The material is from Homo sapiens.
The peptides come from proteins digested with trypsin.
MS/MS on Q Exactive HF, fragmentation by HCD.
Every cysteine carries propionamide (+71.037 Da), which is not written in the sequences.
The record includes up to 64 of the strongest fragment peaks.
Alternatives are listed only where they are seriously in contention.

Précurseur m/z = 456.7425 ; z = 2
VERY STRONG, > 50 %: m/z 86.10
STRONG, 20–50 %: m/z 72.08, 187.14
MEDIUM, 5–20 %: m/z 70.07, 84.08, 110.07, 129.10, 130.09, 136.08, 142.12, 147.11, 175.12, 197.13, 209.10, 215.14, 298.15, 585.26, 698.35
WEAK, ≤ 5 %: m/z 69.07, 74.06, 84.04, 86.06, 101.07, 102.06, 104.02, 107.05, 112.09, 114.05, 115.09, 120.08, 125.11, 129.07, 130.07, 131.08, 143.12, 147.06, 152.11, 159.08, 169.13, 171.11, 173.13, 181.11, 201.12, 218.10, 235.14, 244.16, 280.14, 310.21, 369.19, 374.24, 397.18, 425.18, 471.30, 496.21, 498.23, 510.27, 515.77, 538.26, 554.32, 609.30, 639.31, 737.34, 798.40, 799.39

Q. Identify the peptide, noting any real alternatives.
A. LTLSEAHAA
Estimated confidence: 0.99

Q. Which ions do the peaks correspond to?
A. 74.06 T immonium; 84.04 E-H2O immonium; 86.10 L/I immonium; 102.06 E immonium; 110.07 H immonium; 173.13 internal-LS-CO; 181.11 internal-AH-CO; 187.14 a2; 197.13 b2-H2O; 201.12 internal-LS; 209.10 internal-AH; 215.14 b2; 280.14 y3-H2O; 298.15 y3; 310.21 b3-H2O; 369.19 y4; 425.18 internal-SEAH; 498.23 y5; 585.26 y6; 698.35 y7; 799.39 y8